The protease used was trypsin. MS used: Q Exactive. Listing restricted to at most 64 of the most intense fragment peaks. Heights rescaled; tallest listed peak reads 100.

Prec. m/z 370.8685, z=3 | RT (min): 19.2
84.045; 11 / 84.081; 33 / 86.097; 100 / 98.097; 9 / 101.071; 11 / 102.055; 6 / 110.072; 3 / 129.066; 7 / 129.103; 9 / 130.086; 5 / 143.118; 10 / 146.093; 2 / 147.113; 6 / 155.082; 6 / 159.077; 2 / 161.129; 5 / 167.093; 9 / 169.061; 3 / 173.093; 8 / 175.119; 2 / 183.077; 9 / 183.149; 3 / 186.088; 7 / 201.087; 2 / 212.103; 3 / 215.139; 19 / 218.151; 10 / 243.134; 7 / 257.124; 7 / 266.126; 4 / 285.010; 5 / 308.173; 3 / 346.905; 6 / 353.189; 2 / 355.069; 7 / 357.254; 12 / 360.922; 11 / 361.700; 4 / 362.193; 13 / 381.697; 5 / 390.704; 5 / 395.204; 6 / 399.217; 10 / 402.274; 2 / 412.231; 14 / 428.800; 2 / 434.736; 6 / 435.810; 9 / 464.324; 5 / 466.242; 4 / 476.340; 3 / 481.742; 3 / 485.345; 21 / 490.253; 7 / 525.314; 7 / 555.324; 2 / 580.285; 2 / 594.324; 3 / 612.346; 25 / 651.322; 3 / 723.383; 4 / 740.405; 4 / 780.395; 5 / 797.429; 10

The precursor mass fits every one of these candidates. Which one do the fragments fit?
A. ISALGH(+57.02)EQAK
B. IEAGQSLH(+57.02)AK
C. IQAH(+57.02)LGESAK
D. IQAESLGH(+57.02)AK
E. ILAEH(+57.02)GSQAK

The peptide is IEAGQSLH(+57.02)AK (B). Matched fragment ions of the b and y series: 2 for A, 10 for B, 2 for C, 3 for D and 3 for E.

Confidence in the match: probable
Matched peaks:
mz,ion
147.113,y1
218.151,y2
412.231,y3
525.314,y4
612.346,y5
740.405,y6
797.429,y7
399.217,y7++
434.736,y8++
243.134,b2
129.103,y1-H2O
130.086,y1-NH3
395.204,y3-NH3
723.383,y6-NH3
361.700,y6-H2O++
362.193,y6-NH3++
780.395,y7-NH3
390.704,y7-NH3++
490.253,y9-H2O++
215.139,a2
129.066,int(AG)
173.093,int(EA-CO)
183.077,int(EA-H2O)
186.088,int(GQ)
201.087,int(EA)
257.124,int(AGQ)
266.126,int(H(+57.02)A)
308.173,int(LH(+57.02))
466.242,int(SLH(+57.02)A)
84.045,Imm-E-H2O
84.081,Imm-K-NH3
86.097,Imm-L/I
101.071,Imm-Q
102.055,Imm-E
110.072,Imm-H